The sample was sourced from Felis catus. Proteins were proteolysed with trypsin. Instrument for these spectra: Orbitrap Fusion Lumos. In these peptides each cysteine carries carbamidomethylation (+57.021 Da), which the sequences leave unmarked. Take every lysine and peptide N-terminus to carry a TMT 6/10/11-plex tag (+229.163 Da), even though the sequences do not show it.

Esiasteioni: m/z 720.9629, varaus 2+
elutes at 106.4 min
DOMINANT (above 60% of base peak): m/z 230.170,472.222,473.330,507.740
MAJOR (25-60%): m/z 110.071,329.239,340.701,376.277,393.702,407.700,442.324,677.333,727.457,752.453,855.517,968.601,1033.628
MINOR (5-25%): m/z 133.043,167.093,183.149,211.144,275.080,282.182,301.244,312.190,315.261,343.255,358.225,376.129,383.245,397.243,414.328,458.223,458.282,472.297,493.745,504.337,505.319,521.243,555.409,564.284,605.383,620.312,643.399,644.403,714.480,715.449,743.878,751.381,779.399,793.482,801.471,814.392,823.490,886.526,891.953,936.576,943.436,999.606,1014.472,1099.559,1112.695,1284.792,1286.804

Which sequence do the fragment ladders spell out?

From precursor m/z 720.9629 and charge 2+, the neutral mass comes to 1439.911 Da.

y series, read from the C-terminus, starting from water plus a proton (19.018):
y1 376.277: +357.259 = K(+229.16)
y2 473.330: +97.053 = P
y4 714.480: +241.150 = a gap that fits L/I + Q (order open)
y6 886.526: +172.046 = a gap that fits D + G (order open)
y7 999.606: +113.080 = L/I
y8 1112.695: +113.089 = L/I
From the last y ion to the intact peptide (MH+): 328.22 = V with the terminal +229.16

b ions read from the N-terminal end; the starting point is a proton (1.007):
b1 329.239: +328.232 = V with the terminal +229.16
b2 442.324: +113.085 = L/I
b3 555.409: +113.085 = L/I
b5 727.457: +172.048 = a gap that fits D + G (order open)
b6 855.517: +128.060 = Q
b7 968.601: +113.084 = L/I
From the end of the b ladder to the whole peptide (MH+, less water): 454.31 = a gap that fits K(+229.16) + P (order open)

That gives VLL<gap 172.048>QLPK; these steps do not settle the rest. Leu and Ile weigh the same, so both are written L.

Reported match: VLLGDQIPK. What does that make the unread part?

172.048 = GD (calculated 172.048)
The whole peptide comes to 1439.912 Da, against 1439.911 measured.

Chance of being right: 99%
Fragment matches: 376.277 y1 +K; 473.330 y2 +P; 714.480 y4 +QI; 886.526 y6 +GD; 999.606 y7 +L; 1112.695 y8 +L; 329.239 b1 +V; 442.324 b2 +L; 555.409 b3 +L; 727.457 b5 +GD; 855.517 b6 +Q; 968.601 b7 +I; 301.244 a1; 414.328 a2; 230.170 tag ion